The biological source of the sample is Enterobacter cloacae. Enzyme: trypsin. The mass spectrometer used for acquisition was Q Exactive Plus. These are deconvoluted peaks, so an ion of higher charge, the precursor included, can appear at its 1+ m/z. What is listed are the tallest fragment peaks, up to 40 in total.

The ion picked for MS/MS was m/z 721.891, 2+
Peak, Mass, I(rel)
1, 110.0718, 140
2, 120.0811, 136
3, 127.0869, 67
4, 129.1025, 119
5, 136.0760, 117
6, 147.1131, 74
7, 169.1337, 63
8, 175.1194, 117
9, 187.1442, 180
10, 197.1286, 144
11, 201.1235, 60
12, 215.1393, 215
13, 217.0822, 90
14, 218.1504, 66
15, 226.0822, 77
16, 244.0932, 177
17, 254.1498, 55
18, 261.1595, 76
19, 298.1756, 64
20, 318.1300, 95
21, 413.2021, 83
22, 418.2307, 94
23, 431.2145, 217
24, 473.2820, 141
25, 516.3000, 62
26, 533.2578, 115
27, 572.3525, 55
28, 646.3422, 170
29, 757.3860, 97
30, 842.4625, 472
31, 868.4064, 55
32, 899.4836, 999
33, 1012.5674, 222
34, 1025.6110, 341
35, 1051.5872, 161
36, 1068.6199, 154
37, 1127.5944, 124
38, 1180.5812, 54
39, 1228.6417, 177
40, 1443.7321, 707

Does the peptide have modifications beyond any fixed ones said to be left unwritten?
Nope.

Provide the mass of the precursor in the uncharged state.
With 1.00728 as the proton mass, (m/z − 1.00728) × 2 = 1441.767 Da.

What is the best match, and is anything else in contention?
LTTDIGPVIDAEAK, high

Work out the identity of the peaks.
y1-H2O (129.1025) | y1 (147.1131) | a2 (187.1442) | b2-H2O (197.1286) | y2-NH3 (201.1235) | b2 (215.1393) | TD internal (217.0822) | y2 (218.1504) | GPV internal (254.1498) | b3-H2O (298.1756) | TTD internal (318.1300) | b4-H2O (413.2021) | y4 (418.2307) | b4 (431.2145) | y5 (533.2578) | y6 (646.3422) | y8 (842.4625) | y9 (899.4836) | y10 (1012.5674) | y11 (1127.5944) | y12 (1228.6417)

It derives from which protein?
Bifunctional protein PutA (putA, A0AB37VIL3), residues 952 to 965; it is shared, with other genes numbering 3.

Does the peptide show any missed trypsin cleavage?
Missed sites: 0.